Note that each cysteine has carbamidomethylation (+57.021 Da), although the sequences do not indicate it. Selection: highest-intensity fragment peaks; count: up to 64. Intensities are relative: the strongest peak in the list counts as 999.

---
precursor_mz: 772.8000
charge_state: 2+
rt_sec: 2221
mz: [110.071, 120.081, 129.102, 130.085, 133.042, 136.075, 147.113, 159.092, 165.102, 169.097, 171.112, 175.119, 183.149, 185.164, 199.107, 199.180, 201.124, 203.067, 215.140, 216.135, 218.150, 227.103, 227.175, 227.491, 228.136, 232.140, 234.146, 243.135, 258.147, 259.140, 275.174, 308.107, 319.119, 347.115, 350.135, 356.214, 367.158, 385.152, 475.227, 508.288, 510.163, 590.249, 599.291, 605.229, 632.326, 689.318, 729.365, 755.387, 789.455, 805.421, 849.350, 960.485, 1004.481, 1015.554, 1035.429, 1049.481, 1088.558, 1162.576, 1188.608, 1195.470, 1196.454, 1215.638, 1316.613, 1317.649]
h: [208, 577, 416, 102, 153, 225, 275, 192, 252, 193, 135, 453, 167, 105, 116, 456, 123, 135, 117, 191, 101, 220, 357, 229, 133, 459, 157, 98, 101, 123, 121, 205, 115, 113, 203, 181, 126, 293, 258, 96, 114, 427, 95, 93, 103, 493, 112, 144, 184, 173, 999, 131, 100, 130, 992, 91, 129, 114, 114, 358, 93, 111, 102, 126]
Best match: SDFCWCVDQDGR
Confidence: 99%
Not ruled out: nothing close
Elemental formula: C63H89N19O23S2 | Error: +2.2 ppm | Intensity explained: 45% | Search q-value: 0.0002
Fragment annotation: 175.119 -> y1; 232.140 -> y2; 475.227 -> y4; 590.249 -> y5; 689.318 -> y6; 849.350 -> y7; 1035.429 -> y8; 1195.470 -> y9; 203.067 -> b2; 350.135 -> b3; 510.163 -> b4; 308.107 -> FC internal; 319.119 -> CW-CO internal; 347.115 -> CW internal; 120.081 -> Imm-F; 133.042 -> Imm-C(cam); 159.092 -> Imm-W

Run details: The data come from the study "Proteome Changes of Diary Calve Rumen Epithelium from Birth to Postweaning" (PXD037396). This sample is of Bos taurus origin. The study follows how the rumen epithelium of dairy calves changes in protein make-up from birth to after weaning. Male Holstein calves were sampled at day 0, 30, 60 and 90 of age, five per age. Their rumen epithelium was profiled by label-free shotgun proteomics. Conditions of this sample: strain: Holstein; material: rumen epithelium. Proteins were digested with trypsin. Spectra were acquired by HCD fragmentation; the instrument was Q Exactive HF.